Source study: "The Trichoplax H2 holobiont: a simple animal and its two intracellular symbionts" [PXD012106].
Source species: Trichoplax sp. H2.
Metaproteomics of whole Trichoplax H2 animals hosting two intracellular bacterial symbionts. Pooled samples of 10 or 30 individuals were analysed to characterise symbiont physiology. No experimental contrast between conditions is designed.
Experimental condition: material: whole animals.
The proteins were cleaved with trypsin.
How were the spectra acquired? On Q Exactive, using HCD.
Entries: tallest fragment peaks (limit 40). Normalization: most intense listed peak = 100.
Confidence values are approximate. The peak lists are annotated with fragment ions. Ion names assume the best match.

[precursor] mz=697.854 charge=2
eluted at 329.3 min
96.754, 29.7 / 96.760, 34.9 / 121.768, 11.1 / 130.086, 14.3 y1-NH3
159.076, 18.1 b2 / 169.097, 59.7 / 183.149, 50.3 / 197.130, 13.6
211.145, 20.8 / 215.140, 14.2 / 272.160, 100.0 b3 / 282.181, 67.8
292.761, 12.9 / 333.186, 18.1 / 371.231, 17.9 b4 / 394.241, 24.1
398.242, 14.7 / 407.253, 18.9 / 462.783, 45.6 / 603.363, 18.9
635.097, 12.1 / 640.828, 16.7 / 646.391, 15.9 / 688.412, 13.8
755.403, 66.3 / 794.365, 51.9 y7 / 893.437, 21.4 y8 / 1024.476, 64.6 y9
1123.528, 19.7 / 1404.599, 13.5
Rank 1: TGLVMVC[+57.0215]GEITSK
Certainty: 0.90
Formula: C58H103N15O20S2
Monoisotopic mass: 1393.6945 Da
Bonds covered: 5 of 12
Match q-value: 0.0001
Protein: S-adenosylmethionine synthase (TRIADDRAFT_64181, B3S5D6)
Protein positions: 56-68
Order not fixed by the main ion series: T1-G2, C7-K13